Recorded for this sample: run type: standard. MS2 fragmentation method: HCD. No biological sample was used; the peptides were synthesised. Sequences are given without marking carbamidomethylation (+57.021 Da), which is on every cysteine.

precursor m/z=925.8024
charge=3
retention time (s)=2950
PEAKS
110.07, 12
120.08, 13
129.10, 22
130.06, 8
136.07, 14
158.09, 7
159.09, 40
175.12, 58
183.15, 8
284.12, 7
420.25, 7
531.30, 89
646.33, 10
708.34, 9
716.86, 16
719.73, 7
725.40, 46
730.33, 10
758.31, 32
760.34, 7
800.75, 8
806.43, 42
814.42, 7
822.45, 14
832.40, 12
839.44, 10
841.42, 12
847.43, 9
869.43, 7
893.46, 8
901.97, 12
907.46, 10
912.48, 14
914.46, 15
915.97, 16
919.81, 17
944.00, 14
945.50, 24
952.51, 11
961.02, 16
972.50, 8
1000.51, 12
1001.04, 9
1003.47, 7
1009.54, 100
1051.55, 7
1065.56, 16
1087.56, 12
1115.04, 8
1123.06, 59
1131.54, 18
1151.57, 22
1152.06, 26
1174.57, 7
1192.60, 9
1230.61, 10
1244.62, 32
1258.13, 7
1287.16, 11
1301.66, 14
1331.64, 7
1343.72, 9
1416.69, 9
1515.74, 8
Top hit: WGDQDRPPPGLGRVIGELGEDGWIR [confident, 99%]
Chemical formula: C123H187N37O37
Precursor error: -1.3 ppm
Share of listed intensity explained: 64%
Measured neutral mass: 2774.385 Da
Order taken from the database: W1-D3, Q4-R6, P9-R13, G16-E17, W23-I24
Fragment annotation: 158.09 (y1-NH3), 159.09 (immonium W), 175.12 (y1), 531.30 (y4), 646.33 (y5), 708.34 (b13-NH3^2+), 716.86 (b13^2+), 730.33 (a6), 758.31 (b6), 806.43 (y22^3+), 814.42 (b15-NH3^2+), 832.40 (y7), 907.46 (b17-NH3^2+), 912.48 (y17^2+), 915.97 (b17^2+), 919.81 (p-H2O^3+), 945.50 (y8), 952.51 (y18-NH3^2+), 961.02 (y18^2+), 972.50 (b18^2+), 1001.04 (b19^2+), 1009.54 (y19^2+), 1065.56 (b20^2+), 1123.06 (b21^2+), 1131.54 (y10), 1151.57 (b22^2+), 1244.62 (y11), 1258.13 (y23-NH3^2+), 1343.72 (y12)